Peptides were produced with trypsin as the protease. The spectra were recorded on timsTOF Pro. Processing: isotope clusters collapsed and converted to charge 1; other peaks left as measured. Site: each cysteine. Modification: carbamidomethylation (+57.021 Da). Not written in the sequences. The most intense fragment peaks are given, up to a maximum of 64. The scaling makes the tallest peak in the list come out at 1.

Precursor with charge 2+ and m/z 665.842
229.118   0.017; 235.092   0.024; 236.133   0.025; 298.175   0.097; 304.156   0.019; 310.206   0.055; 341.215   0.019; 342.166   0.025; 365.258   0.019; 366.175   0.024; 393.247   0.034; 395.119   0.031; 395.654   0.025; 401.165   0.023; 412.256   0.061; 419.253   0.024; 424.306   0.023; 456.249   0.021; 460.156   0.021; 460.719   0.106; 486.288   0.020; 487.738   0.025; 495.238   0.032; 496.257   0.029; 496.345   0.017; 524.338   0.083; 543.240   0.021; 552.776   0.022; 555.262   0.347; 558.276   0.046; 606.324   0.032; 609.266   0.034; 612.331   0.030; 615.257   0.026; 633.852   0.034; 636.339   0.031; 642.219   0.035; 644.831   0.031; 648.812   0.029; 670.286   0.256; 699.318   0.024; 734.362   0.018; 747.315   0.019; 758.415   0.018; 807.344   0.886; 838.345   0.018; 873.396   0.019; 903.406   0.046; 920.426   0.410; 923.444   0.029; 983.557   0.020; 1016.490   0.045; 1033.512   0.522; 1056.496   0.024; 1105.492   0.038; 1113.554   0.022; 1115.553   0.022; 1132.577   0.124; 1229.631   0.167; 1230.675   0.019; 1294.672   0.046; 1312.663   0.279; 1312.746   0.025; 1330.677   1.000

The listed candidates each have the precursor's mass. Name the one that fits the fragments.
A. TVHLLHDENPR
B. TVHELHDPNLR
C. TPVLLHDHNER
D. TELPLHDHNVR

C fits best. b and y ions matched: 1 for A, 1 for B, 11 for C and 1 for D.

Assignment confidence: 0.99
Fragment ions:
298.175	b3
304.156	y2
366.175	internal LHD
393.247	b4-H2O
460.719	y7 2+
496.345	a5
524.338	b5
555.262	y4
558.276	y9-NH3 2+
670.286	y5
758.415	b7-H2O
807.344	y6
903.406	y7-NH3
920.426	y7
1016.490	y8-NH3
1033.512	y8
1115.553	y9-NH3
1132.577	y9
1229.631	y10
1330.677	prec